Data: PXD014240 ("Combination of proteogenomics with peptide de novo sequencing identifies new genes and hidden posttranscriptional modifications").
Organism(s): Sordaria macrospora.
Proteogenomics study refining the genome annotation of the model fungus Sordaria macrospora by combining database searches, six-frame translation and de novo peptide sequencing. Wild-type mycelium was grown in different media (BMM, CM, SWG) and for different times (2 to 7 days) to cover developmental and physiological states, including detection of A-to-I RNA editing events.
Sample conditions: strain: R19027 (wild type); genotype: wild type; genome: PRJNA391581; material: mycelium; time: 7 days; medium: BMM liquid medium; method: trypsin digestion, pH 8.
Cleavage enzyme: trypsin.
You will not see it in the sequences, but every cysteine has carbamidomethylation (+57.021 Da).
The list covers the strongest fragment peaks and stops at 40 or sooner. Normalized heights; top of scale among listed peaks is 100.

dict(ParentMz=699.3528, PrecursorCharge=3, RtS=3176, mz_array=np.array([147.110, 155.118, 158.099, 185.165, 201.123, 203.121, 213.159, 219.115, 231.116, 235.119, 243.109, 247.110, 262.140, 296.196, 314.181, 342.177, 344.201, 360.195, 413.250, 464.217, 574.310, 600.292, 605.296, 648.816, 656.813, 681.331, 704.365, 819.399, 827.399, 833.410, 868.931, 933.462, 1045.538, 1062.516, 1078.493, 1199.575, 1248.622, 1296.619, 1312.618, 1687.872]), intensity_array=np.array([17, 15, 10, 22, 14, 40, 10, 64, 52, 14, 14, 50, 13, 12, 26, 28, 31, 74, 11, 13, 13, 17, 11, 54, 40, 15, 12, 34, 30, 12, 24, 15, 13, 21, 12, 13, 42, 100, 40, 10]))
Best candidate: M(ox)VLVGAGGVPHEQLVEMADK (very strong, 99%)
Bonds covered: 10 of 19 | Organism: Sordaria macrospora | Neutral mass: 2095.037 Da | Order not fixed by the main ion series: M1-V2, G5-V9, Q13-E16, M17-A18
Peak annotations: 147.110 y_1 | 185.165 internal VL-CO | 213.159 internal VL | 219.115 a_2 | 235.119 internal PH | 243.109 internal GAGG | 247.110 b_2 | 262.140 y_2 | 296.196 b_3-CH4SO | 360.195 b_3 | 464.217 y_4 | 600.292 y_10(2+) | 648.816 y_11(2+) | 819.399 y_16(2+) | 868.931 y_17(2+) | 933.462 y_8 | 1062.516 y_9 | 1199.575 y_10 | 1296.619 y_11